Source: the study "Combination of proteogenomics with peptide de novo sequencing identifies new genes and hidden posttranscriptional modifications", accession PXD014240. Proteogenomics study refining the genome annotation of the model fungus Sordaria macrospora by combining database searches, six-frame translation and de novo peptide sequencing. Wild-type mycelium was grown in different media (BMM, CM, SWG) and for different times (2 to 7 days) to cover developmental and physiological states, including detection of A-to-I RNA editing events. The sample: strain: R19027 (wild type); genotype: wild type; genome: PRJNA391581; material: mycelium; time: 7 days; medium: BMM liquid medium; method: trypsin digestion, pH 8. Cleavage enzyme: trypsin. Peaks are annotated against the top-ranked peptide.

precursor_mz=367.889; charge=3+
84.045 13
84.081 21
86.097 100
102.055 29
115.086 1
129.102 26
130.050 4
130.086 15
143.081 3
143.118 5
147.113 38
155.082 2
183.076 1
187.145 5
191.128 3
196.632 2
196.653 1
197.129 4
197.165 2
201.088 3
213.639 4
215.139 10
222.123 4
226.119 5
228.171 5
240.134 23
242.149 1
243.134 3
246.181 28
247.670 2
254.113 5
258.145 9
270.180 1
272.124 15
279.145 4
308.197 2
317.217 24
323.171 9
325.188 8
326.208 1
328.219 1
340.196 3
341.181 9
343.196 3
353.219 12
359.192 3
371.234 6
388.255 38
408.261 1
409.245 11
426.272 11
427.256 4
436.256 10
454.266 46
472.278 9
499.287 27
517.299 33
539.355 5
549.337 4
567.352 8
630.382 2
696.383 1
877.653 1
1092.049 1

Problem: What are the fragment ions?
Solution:
- y1+ +K, 147.113
- y2+ +V, 246.181
- y3+ +A, 317.217
- y4+ +A, 388.255
- y5+ +E, 517.299
- y6+ +L, 630.382
- b2+ +EK, 258.145
- b3+ +T, 359.192
- b4+ +L, 472.278
- y1-H2O+, 129.102
- y1-NH3+, 130.086
- y2-H2O+, 228.171
- y5-H2O+, 499.287
- b2-H2O+, 240.134
- b3-H2O+, 341.181
- b4-H2O+, 454.266
- b5-H2O+, 567.352
- a1+, 102.055
- AA-CO internal, 115.086
- AA internal, 143.081
- EA-H2O internal, 183.076
- TL-CO internal, 187.145
- TL-H2O internal, 197.129
- EA internal, 201.088
- TL internal, 215.139
- AAV internal, 242.149
- LE internal, 243.134
- EAA-H2O internal, 254.113
- EAA internal, 272.124
- LLEA internal, 427.256
- imm. E-H2O, 84.045
- imm. K-NH3, 84.081
- imm. L/I, 86.097

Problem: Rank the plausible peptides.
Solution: EKTLLEAAVK (near certain)